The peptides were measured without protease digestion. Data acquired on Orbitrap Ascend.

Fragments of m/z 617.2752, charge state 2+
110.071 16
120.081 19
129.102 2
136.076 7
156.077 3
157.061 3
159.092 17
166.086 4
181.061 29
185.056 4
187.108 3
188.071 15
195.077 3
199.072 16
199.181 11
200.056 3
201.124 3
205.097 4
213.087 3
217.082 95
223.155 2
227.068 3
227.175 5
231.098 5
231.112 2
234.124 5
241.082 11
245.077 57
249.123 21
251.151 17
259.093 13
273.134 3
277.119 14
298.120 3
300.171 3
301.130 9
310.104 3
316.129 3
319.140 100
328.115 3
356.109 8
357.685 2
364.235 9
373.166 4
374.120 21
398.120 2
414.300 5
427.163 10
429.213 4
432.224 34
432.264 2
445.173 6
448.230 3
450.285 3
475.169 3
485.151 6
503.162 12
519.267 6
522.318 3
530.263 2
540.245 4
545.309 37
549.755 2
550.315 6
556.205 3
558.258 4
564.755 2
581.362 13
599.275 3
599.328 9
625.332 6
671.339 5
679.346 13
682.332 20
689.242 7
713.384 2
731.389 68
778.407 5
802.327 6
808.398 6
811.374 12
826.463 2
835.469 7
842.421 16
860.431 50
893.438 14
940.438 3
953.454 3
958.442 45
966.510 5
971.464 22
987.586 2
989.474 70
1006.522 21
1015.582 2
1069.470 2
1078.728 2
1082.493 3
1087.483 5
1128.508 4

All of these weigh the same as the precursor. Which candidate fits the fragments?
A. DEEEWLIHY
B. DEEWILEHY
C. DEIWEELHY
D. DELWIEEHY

Final answer: A, DEEEWLIHY. The b and y ions that match come to 11 for A, 5 for B, 5 for C and 3 for D.

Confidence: 0.99
Assignments:
m/z 319.140: y2 +HY
m/z 432.224: y3 +I
m/z 545.309: y4 +L
m/z 731.389: y5 +W
m/z 860.431: y6 +E
m/z 989.474: y7 +E
m/z 245.077: b2 +DE
m/z 374.120: b3 +E
m/z 503.162: b4 +E
m/z 689.242: b5 +W
m/z 802.327: b6 +L
m/z 301.130: y2-H2O
m/z 842.421: y6-H2O
m/z 971.464: y7-H2O
m/z 227.068: b2-H2O
m/z 356.109: b3-H2O
m/z 485.151: b4-H2O
m/z 217.082: a2
m/z 475.169: a4
m/z 199.181: internal-LI-CO
m/z 223.155: internal-IH-CO
m/z 227.175: internal-LI
m/z 231.098: internal-EE-CO
m/z 241.082: internal-EE-H2O
m/z 251.151: internal-IH
m/z 259.093: internal-EE
m/z 298.120: internal-EW-H2O
m/z 300.171: internal-WL
m/z 316.129: internal-EW
m/z 364.235: internal-LIH
m/z 427.163: internal-EEW-H2O
m/z 429.213: internal-EWL
m/z 445.173: internal-EEW
m/z 550.315: internal-WLIH
m/z 558.258: internal-EEWL
m/z 110.071: imm(H)
m/z 136.076: imm(Y)
m/z 159.092: imm(W)